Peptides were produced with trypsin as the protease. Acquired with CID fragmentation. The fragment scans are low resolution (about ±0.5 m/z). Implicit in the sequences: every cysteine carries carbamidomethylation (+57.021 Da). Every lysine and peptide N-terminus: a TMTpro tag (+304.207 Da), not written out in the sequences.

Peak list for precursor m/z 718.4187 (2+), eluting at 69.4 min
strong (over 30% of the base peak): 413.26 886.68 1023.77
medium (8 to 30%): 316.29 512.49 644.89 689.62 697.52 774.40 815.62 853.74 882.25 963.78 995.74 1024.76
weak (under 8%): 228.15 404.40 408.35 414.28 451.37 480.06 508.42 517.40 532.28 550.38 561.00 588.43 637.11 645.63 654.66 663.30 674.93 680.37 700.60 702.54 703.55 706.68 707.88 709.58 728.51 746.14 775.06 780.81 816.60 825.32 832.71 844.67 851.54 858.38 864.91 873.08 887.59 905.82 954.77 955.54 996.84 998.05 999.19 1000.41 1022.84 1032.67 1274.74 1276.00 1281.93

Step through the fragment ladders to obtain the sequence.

The neutral mass is 1434.823 Da for the 2+ precursor at m/z 718.4187.

y series, reading in from the C-terminus, initial value water plus a proton (19.018):
y(n) 316.29: +297.27 = a mass that would fit C(+57.02) + H
y(n) 413.26: +96.97 = P
y(n) 550.38: +137.12 = H
y(n) 1032.67: +482.29 = residues left unassigned
End of the y ladder to MH+: 403.16 = V with the terminal +304.21

b ladder (N-terminus first), start = proton (1.007):
b1 404.40: +403.39 = V with the terminal +304.21
b2 517.40: +113.00 = L/I
b3 588.43: +71.03 = A
b4 702.54: +114.11 = N
b5 815.62: +113.08 = L/I
b6 886.68: +71.06 = A
b7 1023.77: +137.09 = H

That gives VLANLAHP{297.27}; these steps do not settle the rest. L stands for leucine or isoleucine, which have the same mass.

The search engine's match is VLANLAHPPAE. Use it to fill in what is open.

297.27 = PAE (calculated 297.132)
The whole peptide comes to 1434.816 Da, against 1434.823 measured.

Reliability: 0.99
Matched peaks:
316.29 → y3
404.40 → b1
413.26 → y4
414.28 → y4 isotope
512.49 → b7^2
517.40 → b2
532.28 → y5-H2O
550.38 → y5
588.43 → b3
644.89 → b10^2
702.54 → b4
703.55 → b4 isotope
709.58 → p-H2O^2
815.62 → b5
816.60 → b5 isotope
886.68 → b6
887.59 → b6 isotope
995.74 → a7
1023.77 → b7
1024.76 → b7 isotope
1032.67 → y10